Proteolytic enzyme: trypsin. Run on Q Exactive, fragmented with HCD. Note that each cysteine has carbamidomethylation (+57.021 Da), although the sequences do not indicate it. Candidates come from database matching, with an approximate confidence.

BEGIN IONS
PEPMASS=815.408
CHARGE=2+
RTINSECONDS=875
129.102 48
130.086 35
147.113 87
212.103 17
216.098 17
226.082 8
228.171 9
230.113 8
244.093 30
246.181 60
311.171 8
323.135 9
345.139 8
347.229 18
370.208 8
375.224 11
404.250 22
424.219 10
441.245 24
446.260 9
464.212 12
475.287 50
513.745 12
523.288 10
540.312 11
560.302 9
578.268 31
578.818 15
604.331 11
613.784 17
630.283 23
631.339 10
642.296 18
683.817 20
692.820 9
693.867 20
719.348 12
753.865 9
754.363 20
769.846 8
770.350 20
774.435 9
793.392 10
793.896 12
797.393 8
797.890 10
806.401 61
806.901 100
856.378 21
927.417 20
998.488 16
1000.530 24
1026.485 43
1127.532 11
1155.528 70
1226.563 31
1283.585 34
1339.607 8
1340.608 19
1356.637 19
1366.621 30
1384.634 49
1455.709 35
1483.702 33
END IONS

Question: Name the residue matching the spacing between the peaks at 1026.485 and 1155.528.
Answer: The gap comes to 129.043. The residue that fits is glutamate (E), residue mass 129.043.

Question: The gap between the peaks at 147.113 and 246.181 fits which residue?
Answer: The gap comes to 99.068. The residue that fits is valine (V), residue mass 99.068.

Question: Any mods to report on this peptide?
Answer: None to report.

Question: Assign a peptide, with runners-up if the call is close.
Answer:
1) NETERPEAVEAGTVK | 0.99

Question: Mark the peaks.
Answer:
  147.113 y1
  246.181 y2
  347.229 y3
  404.250 y4
  475.287 y5
  604.331 y6
  774.435 y8
  1000.530 y10
  578.818 y11(2+)
  693.867 y13(2+)
  244.093 b2
  345.139 b3
  630.283 b5
  856.378 b7
  927.417 b8
  464.212 b8(2+)
  1026.485 b9
  513.745 b9(2+)
  1155.528 b10
  578.268 b10(2+)
  1226.563 b11
  613.784 b11(2+)
  1283.585 b12
  642.296 b12(2+)
  1384.634 b13
  692.820 b13(2+)
  1483.702 b14
  129.102 y1-18
  130.086 y1-17
  228.171 y2-18
  226.082 b2-18
  1366.621 b13-18
  683.817 b13-18(2+)
  216.098 a2
  998.488 a9
  1127.532 a10
  1356.637 a13
  1455.709 a14
  806.401 precursor-18(2+)
  806.901 precursor-17(2+)
  212.103 internal AGT-18
  230.113 internal AGT

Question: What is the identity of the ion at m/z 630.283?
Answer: The ion observed at m/z 630.283 is b5. It represents the first 5 residues (NETER), charge 1+.

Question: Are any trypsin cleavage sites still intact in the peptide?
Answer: No site was missed.

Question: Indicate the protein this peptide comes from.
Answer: UDP-N-acetylglucosamine 2-epimerase (non-hydrolyzing) (wecB, L7VRU8, Thermoclostridium stercorarium), residues 308 to 322.

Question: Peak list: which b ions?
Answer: b2, b3, b5, b7, b8, b9, b10, b11, b12, b13 and b14.